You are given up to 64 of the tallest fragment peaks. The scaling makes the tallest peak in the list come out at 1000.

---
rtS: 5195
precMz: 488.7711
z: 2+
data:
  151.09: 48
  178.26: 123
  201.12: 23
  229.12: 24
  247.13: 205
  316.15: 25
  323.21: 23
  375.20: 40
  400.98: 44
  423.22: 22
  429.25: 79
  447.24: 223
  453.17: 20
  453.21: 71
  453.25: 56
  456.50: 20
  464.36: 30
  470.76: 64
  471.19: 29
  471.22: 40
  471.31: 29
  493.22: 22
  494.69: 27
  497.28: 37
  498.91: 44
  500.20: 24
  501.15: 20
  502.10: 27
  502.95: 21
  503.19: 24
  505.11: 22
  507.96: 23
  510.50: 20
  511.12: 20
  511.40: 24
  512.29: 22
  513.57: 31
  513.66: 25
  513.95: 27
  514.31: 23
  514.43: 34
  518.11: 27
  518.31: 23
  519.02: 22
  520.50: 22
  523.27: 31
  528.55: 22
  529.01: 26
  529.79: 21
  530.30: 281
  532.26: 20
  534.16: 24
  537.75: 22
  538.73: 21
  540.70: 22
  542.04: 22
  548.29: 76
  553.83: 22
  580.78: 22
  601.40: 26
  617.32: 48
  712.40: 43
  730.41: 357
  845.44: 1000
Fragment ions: y2 +DL = 247.13, y4 +SL = 447.24, y5 +T = 548.29, b4 = 429.25, b5 +T = 530.30, b6 +S = 617.32, b7 +L = 730.41, b8 +D = 845.44, y2-H2O = 229.12, b5-H2O = 512.29, b7-H2O = 712.40, int. SL = 201.12, int. SLD = 316.15
What it could be:
1. FPALTSLDL (confidence 98%)
PTMs: none; Elemental formula: C46H73N9O14; Theoretical neutral mass: 975.5277 Da; Error: -0.1 ppm; Bonds covered: 5 of 8; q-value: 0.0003; Protein match: Monocyte differentiation antigen CD14 (CD14, P08571); Protein positions: 193-201; Precursor neutral mass: 975.528 Da

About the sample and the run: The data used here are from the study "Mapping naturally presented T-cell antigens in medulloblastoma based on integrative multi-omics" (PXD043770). The analysed material came from Homo sapiens. Tissue lysed in CHAPS buffer; HLA-I (W6/32) and HLA-II (Tü39/L243) immunoaffinity purification, TFA elution, ultrafiltration; some ZipTip C18 desalted, others direct injection; label-free DDA on Orbitrap Fusion Lumos. Experimental condition: material: brain tumor tissue; clinical group: medulloblastoma; extract: HLA class I immunoprecipitation (W6/32). The peptides were measured without protease digestion. Setup: Orbitrap Fusion Lumos, CID.